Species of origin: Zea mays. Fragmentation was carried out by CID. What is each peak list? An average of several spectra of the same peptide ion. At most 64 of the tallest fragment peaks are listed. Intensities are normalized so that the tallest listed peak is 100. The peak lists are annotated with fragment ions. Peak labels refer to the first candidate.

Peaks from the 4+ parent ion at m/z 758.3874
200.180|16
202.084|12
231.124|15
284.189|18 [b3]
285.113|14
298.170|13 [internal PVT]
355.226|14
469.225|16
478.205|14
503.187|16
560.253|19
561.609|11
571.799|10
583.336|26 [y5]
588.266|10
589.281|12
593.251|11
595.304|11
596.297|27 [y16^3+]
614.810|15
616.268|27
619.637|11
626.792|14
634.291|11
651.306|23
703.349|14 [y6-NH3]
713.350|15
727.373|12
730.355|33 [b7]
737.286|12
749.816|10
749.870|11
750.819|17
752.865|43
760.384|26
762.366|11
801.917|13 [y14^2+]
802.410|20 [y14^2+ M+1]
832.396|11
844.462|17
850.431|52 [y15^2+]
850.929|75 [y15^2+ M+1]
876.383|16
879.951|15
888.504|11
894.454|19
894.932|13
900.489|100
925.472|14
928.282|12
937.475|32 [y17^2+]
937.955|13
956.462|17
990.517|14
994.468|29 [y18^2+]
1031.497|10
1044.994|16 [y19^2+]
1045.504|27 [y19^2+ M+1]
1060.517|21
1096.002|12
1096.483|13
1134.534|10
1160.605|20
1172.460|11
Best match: ALVETSELVTNSSPVTVDPSHFHGTLHR, probability 90%
Modified residues: none
Formula: C132H208N38O44
Theoretical neutral mass: 3029.5207 Da